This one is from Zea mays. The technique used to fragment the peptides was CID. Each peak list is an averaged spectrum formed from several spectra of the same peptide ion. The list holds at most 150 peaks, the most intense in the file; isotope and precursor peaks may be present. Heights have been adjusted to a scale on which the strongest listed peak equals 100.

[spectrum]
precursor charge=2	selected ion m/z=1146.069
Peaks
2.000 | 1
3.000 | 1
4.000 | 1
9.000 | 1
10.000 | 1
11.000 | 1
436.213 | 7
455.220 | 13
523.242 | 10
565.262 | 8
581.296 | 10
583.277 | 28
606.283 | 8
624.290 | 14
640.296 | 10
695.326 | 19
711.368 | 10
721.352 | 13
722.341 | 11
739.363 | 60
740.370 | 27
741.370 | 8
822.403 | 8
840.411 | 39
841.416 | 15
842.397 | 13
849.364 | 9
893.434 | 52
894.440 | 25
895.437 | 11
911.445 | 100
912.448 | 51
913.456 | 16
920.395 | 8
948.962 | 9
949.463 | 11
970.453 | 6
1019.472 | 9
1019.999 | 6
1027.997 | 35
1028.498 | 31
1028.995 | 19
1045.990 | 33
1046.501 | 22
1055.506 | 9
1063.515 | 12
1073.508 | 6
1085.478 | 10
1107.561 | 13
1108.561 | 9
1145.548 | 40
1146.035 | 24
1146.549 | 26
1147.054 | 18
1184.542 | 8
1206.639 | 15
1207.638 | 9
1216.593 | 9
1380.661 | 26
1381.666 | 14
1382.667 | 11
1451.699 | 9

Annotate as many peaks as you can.
  436.213 y4
  455.220 b5
  523.242 y5
  565.262 b6-18
  581.296 int PQAQGV
  583.277 b6
  606.283 y6-18
  624.290 y6
  640.296 b7
  695.326 y7
  711.368 a8
  721.352 b8-18
  722.341 b8-17
  739.363 b8
  740.370 b8 iso1
  741.370 b8 iso2
  822.403 b9-18
  840.411 b9
  841.416 b9 iso1
  842.397 y8
  893.434 b10-18
  894.440 b10-18 iso1
  895.437 b10-18 iso2
  911.445 b10
  912.448 b10 iso1
  913.456 b10 iso2
  970.453 y9
  1085.478 y10
  1107.561 b12
  1108.561 b12 iso1
  1184.542 y11
  1206.639 b13
  1207.638 b13 iso1
  1380.661 y13
  1381.666 y13 iso1
  1382.667 y13 iso2
  1451.699 y14

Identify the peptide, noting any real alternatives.
SAPQAQGVTAPVVDQFATSQAAF - 99%

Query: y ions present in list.
y4, y5, y6, y7, y8, y9, y10, y11, y13 and y14.